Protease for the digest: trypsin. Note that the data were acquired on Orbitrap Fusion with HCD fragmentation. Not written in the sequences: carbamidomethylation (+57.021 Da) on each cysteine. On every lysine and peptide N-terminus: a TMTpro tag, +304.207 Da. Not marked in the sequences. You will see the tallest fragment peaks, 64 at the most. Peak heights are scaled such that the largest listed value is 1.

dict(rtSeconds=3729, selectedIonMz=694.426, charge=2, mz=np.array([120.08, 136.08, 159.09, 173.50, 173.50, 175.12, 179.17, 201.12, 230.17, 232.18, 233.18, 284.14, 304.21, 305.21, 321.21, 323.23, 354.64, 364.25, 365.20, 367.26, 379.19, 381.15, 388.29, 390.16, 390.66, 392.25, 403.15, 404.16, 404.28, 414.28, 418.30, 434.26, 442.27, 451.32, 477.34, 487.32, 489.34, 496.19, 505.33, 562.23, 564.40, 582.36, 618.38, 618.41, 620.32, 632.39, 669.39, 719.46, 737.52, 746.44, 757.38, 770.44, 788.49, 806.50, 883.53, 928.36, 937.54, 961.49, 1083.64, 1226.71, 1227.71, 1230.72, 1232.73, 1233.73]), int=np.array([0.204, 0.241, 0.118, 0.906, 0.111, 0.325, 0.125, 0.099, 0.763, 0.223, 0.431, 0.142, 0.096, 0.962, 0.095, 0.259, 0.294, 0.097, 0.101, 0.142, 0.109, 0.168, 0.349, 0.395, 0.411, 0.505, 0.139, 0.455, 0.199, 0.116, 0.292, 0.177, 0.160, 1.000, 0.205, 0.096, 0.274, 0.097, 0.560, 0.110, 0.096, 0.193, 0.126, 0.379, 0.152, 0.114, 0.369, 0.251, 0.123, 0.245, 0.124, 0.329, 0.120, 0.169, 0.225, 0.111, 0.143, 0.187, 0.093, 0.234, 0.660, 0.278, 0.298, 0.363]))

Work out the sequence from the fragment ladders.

The precursor ion (m/z 694.426, charge 2+) has a neutral mass of 1386.837 Da.

In the y series, reading runs from the C-terminus and begins at water plus a proton (19.018):
y1 451.32: +432.30 = K(+304.21)
y2 582.36: +131.04 = M
y3 669.39: +87.03 = S
y4 770.44: +101.05 = T
y5 883.53: +113.09 = L/I
What is left from the last y ion to MH+: 504.31 = possibly L/I + S, or T + V, after taking off the terminal +304.21 (order not shown)

Starting from a proton (1.007), the b series reads from the N-terminus:
b1 392.25: +391.24 = S with the terminal +304.21
b2 505.33: +113.08 = L/I
b3 618.41: +113.08 = L/I
b4 719.46: +101.05 = T
b5 806.50: +87.04 = S
b6 937.54: +131.04 = M
Taking water and the last b ion from MH+ leaves 432.29 = K(+304.21)

The matched sequence, SILTSMK, has a theoretical mass of 1386.840 Da. These steps cannot tell L from I.

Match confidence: 99%
Matched peaks:
cleaved tag 305.21
a1 364.25
b1 392.25
y1 451.32
a2 477.34
b2-H2O 487.32
b2 505.33
y2 582.36
b3 618.41
y3 669.39
b4 719.46
y4 770.44
b5-H2O 788.49
b5 806.50
y5 883.53
b6 937.54